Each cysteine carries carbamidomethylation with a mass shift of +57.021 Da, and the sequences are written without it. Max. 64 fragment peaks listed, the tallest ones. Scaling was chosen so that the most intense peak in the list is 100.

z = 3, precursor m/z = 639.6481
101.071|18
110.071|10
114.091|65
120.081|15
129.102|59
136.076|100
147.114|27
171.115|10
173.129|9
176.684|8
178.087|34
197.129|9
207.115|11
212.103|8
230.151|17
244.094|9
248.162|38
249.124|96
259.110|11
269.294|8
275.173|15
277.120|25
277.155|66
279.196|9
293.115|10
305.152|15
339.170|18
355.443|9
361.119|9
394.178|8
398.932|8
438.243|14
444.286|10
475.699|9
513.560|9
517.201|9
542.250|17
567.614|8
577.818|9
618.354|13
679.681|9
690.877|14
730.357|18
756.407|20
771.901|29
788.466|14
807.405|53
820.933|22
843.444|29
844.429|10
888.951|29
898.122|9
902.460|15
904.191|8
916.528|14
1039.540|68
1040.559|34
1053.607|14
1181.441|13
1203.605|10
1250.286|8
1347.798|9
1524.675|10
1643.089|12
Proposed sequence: [+42.0106]-AYEDQTKPVLEYYQK [fairly high, 90%]
Mods: acetylation on the N-terminus
Elemental formula: C88H129N19O29
Backbone bonds with an ion: 9 of 14
Protein match: GTP:AMP phosphotransferase AK3, mitochondrial (AK3, Q9UIJ7)
Position in protein: 175-189
Protein's organism: Homo sapiens
Observed mass: 1915.922 Da
Stretches of unproven order: D4-K7, P8-V9, E11-Y12
Annotated peaks: 101.071 immonium Q | 129.102 y(1)-18 | 136.076 immonium Y | 147.114 y(1) | 249.124 a(2) | 259.110 b(2)-18 | 275.173 y(2) | 277.120 b(2) | 438.243 y(3) | 730.357 y(5) | 756.407 y(12)^2 | 820.933 y(13)^2 | 843.444 y(6) | 902.460 y(14)^2 | 1039.540 y(8)

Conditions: This sample is of Homo sapiens origin. Digestion of the proteins employed trypsin. Fragmentation method: HCD.